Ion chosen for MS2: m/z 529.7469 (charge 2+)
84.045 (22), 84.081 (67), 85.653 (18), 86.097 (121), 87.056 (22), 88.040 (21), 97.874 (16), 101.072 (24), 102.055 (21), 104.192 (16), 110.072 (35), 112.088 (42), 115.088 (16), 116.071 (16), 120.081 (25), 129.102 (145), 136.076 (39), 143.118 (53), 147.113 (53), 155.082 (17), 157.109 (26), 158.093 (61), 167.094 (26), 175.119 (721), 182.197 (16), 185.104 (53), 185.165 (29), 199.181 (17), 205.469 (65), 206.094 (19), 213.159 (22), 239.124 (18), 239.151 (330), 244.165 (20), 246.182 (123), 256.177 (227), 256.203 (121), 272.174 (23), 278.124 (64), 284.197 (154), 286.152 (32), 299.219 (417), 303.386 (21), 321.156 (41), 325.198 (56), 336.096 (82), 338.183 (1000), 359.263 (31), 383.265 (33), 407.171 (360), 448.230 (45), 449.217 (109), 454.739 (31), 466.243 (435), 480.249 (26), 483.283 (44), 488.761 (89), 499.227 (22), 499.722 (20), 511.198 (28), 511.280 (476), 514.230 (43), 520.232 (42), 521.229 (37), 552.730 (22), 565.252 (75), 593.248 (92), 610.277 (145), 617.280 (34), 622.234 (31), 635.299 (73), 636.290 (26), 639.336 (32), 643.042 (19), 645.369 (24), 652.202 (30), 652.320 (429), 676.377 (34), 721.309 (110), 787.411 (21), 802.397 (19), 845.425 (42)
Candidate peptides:
#1 VRC[Trioxidation]WQYR (prob. 0.90)
Elemental formula: C45H67N15O13S | Calculated monoisotopic mass: 1057.4763 Da | Explained intensity: 56% | Bond coverage: 5 of 6 | Protein match: Large ribosomal subunit protein eL15 (RPL15, P61313) | Residues: 25-31 | Taxon: Homo sapiens | Neutral mass: 1057.479 Da | Order taken from the database: V1-R2
Labelled peaks:
175.12 → y1
338.18 → y2
466.24 → y3
652.32 → y4
256.18 → b2
407.17 → b3
593.25 → b4
721.31 → b5
157.11 → y1-H2O
158.09 → y1-NH3
321.16 → y2-NH3
448.23 → y3-H2O
449.22 → y3-NH3
635.30 → y4-NH3
239.15 → b2-NH3
565.25 → a4
521.23 → p-NH3(2+)
84.05 → immonium Q-NH3
101.07 → immonium Q
112.09 → immonium R-NH3
136.08 → immonium Y

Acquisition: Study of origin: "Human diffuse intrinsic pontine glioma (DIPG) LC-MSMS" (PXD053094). The sample comes from Homo sapiens. Conditions of this sample: material: anti-Flag immunoprecipitate from whole-cell lysate; extract: Flag affinity pull-down, SDS-PAGE gel bands. For digestion, trypsin was used. Instrument: Q Exactive HF; fragmentation: HCD.